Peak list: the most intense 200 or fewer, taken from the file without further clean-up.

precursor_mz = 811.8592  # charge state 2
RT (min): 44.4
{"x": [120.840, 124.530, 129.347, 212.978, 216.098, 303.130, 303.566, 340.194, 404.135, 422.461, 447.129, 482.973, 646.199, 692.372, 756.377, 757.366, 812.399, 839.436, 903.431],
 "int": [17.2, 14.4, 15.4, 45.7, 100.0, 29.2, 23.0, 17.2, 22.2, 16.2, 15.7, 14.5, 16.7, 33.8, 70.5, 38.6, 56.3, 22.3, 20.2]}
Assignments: y3 (340.194); y7 (756.377); y8 (903.431); b2 (216.098); b3 (303.130); y7-64 (692.372); y8-64 (839.436)
Peptide call: SQSSNDTFPTAM(+15.99)HIA
Estimated probability: 85%
Lower-ranked matches: none found
Modified residues: oxidation on M12
Chemical formula: C67H103N19O26S
Monoisotopic mass: 1621.7042 Da
Precursor mass error: -0.2 ppm
Intensity explained: 50%
Backbone bonds with an ion: 5 of 14
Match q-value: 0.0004
Taxon: Bos taurus
Observed mass: 1621.704 Da
Cleavage: one end was not made by the enzyme
Order not fixed by the main ion series: S1-Q2, S4-T7, P9-M12, H13-A15

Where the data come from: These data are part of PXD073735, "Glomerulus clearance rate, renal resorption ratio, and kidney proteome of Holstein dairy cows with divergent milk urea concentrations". Sample from Bos taurus. Sample details: strain: German Holstein; material: kidney cortex and medulla; medium: total mixed ration, 15% crude protein. Proteins were digested with trypsin. Run on Q Exactive HF.